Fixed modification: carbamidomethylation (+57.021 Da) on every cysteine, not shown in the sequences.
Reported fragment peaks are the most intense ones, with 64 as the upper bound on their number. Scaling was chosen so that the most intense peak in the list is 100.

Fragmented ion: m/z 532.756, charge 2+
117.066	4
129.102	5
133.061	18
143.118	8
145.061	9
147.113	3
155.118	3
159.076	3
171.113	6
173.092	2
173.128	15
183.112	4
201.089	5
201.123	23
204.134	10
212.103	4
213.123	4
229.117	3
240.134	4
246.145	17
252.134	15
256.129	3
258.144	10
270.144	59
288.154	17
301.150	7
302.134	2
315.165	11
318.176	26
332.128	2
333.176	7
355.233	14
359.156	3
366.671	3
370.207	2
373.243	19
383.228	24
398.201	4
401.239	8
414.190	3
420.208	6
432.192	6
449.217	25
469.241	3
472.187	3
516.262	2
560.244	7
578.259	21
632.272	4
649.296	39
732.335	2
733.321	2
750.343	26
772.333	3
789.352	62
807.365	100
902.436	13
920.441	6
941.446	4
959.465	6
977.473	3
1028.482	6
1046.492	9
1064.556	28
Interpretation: SGLGTAEMNGK, probability 99%
Modifications: none | Elemental formula: C42H73N13O17S | Calculated mass: 1063.4968 Da | Matched intensity: 58% | Backbone bonds with an ion: 10 of 10 | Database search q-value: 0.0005 | Neutral mass: 1063.497 Da | Residues the ladder does not order: none
Interpreted peaks: 117.07 [a_2], 129.10 [y_1-H2O], 143.12 [internal GL-CO], 145.06 [b_2], 147.11 [y_1], 159.08 [internal GT], 171.11 [internal GL], 173.09 [internal TA], 204.13 [y_2], 240.13 [b_3-H2O], 258.14 [b_3], 301.15 [y_3-NH3], 302.13 [internal TAE], 315.17 [b_4], 318.18 [y_3], 332.13 [internal AEM], 359.16 [internal GTAE], 366.67 [y_7-H2O²⁺], 398.20 [b_5-H2O], 432.19 [y_4-NH3], 449.22 [y_4], 469.24 [b_6-H2O], 560.24 [y_5-H2O], 578.26 [y_5], 632.27 [y_6-NH3], 649.30 [y_6], 732.34 [y_7-H2O], 733.32 [y_7-NH3], 750.34 [y_7], 789.35 [y_8-H2O], 807.37 [y_8], 902.44 [y_9-H2O], 920.44 [y_9], 959.47 [y_10-H2O], 977.47 [y_10]

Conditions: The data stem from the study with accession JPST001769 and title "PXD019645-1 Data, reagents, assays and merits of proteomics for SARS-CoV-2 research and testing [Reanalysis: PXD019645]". The peptides come from proteins digested with trypsin. Mass spectrometer used: Orbitrap Fusion Lumos.